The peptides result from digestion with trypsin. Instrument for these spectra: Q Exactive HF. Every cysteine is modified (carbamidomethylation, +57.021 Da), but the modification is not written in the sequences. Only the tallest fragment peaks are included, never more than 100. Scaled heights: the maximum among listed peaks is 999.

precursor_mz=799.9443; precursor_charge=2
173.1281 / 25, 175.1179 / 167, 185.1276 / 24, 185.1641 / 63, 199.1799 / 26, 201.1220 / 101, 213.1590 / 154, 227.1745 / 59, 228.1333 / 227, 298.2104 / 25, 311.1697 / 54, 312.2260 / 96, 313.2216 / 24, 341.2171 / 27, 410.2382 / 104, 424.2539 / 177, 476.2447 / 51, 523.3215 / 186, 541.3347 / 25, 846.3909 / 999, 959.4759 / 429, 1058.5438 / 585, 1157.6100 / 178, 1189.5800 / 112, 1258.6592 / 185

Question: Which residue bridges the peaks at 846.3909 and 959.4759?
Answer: The gap amounts to 113.0850; the matching residue is leucine or isoleucine (L/I) at residue mass 113.0841.

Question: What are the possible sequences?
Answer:
- VGALTVVLPSADEATR [near certain]

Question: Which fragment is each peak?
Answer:
- 175.1179: y1
- 476.2447: y4
- 846.3909: y8
- 959.4759: y9
- 1058.5438: y10
- 1157.6100: y11
- 1258.6592: y12
- 228.1333: b3
- 341.2171: b4
- 541.3347: b6
- 424.2539: b5-H2O
- 523.3215: b6-H2O
- 313.2216: a4
- 173.1281: internal TV-CO
- 185.1276: internal AL
- 185.1641: internal VL-CO
- 201.1220: internal TV
- 213.1590: internal VL
- 312.2260: internal VVL

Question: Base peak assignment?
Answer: The identity of the m/z 846.3909 peak is y8: the last 8 residues (PSADEATR), charge 1+.

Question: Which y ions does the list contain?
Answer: y1, y4, y8, y9, y10, y11 and y12.

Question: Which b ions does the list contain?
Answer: b3, b4 and b6.

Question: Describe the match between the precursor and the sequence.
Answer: The calculated m/z comes out at 799.9410, for an error of +4.1 ppm.